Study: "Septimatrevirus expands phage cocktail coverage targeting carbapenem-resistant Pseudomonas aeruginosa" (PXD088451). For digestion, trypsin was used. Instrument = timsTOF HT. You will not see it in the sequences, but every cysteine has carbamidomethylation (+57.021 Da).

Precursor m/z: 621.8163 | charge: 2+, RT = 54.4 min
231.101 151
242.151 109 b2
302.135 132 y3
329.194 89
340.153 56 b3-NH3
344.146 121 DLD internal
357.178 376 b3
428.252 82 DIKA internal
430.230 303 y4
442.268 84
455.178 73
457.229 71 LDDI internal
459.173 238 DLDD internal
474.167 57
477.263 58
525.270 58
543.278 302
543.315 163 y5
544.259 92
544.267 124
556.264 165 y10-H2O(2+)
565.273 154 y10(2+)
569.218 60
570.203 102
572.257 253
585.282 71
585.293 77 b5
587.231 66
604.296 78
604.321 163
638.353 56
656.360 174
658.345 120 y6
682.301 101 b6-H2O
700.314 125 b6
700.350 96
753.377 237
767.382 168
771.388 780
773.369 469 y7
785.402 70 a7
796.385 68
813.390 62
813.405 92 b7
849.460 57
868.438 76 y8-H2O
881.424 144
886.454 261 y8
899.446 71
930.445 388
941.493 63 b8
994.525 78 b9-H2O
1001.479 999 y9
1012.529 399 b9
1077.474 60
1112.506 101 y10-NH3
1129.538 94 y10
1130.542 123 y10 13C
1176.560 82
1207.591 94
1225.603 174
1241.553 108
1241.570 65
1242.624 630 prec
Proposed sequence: LQDLDDIKAPD
Assignment confidence: almost certain
Explained intensity: 55% | Backbone bonds with an ion: 9 of 10 | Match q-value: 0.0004 | Neutral mass: 1241.618 Da | Specificity: one end was not made by the enzyme